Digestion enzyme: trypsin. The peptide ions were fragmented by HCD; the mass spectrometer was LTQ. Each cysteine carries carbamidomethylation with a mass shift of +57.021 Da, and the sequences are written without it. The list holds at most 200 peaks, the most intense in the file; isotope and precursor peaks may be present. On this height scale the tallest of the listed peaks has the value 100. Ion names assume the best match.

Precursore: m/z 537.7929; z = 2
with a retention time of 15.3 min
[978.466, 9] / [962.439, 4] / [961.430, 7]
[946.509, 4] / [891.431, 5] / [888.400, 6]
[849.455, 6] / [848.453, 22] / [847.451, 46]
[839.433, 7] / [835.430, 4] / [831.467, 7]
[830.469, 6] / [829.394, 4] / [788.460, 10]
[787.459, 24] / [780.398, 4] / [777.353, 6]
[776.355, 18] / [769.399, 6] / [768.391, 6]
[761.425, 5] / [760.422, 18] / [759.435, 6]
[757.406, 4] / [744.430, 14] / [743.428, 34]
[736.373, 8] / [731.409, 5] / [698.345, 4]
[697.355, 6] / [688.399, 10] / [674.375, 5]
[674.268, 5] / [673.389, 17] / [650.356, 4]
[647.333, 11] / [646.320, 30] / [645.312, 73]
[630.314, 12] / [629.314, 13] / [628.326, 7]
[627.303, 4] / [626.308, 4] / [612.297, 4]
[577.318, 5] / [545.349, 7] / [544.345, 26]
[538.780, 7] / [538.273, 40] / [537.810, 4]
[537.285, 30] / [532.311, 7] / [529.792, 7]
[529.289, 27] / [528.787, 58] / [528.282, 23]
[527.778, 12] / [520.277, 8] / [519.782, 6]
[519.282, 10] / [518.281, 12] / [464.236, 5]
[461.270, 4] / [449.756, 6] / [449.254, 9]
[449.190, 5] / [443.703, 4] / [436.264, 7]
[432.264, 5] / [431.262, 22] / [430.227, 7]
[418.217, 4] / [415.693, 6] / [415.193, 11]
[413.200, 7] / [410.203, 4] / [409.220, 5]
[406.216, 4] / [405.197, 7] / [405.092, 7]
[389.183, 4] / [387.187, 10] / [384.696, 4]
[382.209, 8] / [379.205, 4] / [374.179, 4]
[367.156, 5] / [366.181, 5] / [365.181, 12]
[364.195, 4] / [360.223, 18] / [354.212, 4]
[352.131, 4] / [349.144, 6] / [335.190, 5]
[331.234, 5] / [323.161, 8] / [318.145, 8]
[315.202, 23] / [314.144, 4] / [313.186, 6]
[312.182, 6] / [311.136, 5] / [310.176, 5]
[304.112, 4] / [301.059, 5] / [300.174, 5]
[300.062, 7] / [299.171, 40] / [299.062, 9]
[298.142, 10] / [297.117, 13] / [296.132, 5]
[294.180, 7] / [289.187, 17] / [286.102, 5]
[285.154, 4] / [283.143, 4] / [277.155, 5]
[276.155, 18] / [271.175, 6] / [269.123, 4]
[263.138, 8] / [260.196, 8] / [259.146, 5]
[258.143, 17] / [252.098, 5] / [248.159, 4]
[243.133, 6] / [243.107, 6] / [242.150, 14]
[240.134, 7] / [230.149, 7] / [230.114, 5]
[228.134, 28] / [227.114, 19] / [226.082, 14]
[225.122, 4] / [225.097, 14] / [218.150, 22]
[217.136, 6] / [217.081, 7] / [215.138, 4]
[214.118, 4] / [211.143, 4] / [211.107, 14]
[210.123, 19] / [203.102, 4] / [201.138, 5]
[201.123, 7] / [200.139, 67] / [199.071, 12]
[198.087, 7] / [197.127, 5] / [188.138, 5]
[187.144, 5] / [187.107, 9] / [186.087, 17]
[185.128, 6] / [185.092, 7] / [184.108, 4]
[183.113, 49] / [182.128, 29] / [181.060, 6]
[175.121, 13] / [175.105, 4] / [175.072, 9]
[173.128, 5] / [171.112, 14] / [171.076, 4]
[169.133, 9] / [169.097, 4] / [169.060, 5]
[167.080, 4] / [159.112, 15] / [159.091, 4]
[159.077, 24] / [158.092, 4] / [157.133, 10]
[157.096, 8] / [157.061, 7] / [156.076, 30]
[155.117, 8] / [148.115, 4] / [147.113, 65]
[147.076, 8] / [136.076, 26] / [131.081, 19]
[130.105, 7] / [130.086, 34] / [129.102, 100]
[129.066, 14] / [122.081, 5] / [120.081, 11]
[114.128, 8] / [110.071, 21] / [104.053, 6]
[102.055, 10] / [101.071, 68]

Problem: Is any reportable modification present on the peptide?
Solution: None to report.

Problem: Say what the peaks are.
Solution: 147.113 [y1 +K] | 218.150 [y2 +A] | 289.187 [y3 +A] | 360.223 [y4 +A] | 431.262 [y5 +A] | 544.345 [y6 +L] | 673.389 [y7 +E] | 760.422 [y8 +S] | 847.451 [y9 +S] | 228.134 [b2 +QV] | 129.102 [y1-H2O] | 130.086 [y1-NH3] | 201.123 [y2-NH3] | 271.175 [y3-H2O] | 210.123 [b2-H2O] | 211.107 [b2-NH3] | 298.142 [b3-NH3] | 626.308 [b6-H2O] | 627.303 [b6-NH3] | 697.355 [b7-H2O] | 768.391 [b8-H2O] | 839.433 [b9-H2O] | 101.071 [a1] | 200.139 [a2] | 528.787 [precursor-H2O++] | 214.118 [internal AAA] | 285.154 [internal AAAA] | 286.102 [internal SSE-H2O] | 304.112 [internal SSE] | 102.055 [imm. E] | 130.105 [y1-H2O isotope] | 148.115 [y1 isotope] | 432.264 [y5 isotope] | 529.289 [precursor-H2O++ isotope] | 529.792 [precursor-H2O++ 2nd isotope] | 545.349 [y6 isotope] | 761.425 [y8 isotope] | 769.399 [b8-H2O isotope] | 848.453 [y9 isotope] | 849.455 [y9 2nd isotope]

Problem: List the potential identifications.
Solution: QVSSELAAAAK
Confidence: 0.99

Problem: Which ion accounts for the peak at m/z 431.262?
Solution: The identity of the m/z 431.262 peak is y5: the last 5 residues (AAAAK), charge 1+.

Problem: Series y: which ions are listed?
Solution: y1, y2, y3, y4, y5, y6, y7, y8 and y9.